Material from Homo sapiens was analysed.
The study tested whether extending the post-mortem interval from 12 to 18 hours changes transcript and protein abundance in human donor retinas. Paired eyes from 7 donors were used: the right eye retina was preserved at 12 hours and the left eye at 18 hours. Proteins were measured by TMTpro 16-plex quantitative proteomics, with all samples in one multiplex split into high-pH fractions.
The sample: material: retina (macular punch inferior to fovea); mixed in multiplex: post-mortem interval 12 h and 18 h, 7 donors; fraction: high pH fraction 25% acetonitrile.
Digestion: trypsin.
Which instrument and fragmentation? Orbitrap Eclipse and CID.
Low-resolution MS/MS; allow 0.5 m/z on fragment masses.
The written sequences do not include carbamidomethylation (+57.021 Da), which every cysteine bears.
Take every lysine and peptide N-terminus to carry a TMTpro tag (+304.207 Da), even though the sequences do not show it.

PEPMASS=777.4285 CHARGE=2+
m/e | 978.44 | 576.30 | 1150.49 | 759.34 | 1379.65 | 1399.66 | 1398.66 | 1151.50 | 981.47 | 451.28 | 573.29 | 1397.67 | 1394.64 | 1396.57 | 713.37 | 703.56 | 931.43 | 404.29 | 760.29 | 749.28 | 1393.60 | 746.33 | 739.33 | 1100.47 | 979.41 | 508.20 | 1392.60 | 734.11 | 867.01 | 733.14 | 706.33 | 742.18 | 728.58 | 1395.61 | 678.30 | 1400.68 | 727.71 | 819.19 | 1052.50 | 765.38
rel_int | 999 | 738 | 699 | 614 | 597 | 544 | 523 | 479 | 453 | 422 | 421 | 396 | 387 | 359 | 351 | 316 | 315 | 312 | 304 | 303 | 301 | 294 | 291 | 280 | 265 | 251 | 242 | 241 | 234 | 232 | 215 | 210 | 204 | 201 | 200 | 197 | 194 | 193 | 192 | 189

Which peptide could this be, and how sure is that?
VGDYIEAVLDR
Match probability: 99%
Close rivals: none found

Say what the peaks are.
404.29 [b1], 573.29 [y5], 576.30 [b3], 739.33 [b4], 978.44 [y8], 979.41 [y8 M+1], 981.47 [b6], 1052.50 [b7], 1150.49 [y10], 1379.65 [b10]

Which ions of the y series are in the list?
y5, y8 and y10.